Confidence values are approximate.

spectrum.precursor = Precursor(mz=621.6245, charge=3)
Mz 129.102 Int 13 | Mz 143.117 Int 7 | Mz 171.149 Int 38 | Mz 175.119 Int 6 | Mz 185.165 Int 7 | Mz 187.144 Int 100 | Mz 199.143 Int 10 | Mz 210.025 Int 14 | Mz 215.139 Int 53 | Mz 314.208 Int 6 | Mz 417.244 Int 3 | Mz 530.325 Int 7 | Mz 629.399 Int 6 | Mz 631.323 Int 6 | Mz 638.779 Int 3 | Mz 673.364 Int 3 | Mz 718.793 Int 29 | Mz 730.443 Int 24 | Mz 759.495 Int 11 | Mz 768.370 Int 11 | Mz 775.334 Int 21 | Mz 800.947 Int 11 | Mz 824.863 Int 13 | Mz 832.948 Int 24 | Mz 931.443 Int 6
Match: TLVLC[Carbamidomethyl]C[Carbamidomethyl]NAYHNDLNR - almost certain
Modifications: carbamidomethylation on C5 and carbamidomethylation on C6
Theoretical neutral mass: 1861.8563 Da
Intensity explained: 59%
Bonds covered: 8 of 14
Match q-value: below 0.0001
Protein match: Oxidoreductase (PP_5273, Q88CA8)
Protein positions: 233-247
Protein's organism: Pseudomonas putida
Neutral mass: 1861.852 Da
Order not shown by the fragments: T1-L2, C6-A8, N11-N14
Fragment assignments:
- 175.119: y1
- 187.144: a2
- 215.139: b2
- 314.208: b3
- 631.323: y5
- 638.779: y10²⁺
- 718.793: y11²⁺
- 768.370: y6
- 775.334: y12²⁺
- 824.863: y13²⁺
- 931.443: y7

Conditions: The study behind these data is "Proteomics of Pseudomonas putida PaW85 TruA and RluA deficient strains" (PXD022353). Species sampled: Pseudomonas putida KT2440. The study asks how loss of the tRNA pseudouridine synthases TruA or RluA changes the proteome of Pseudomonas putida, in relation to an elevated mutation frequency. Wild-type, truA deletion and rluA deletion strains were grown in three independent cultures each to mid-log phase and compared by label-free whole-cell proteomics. The proteins had been digested by trypsin. The mass spectrometer used for acquisition was LTQ Orbitrap XL.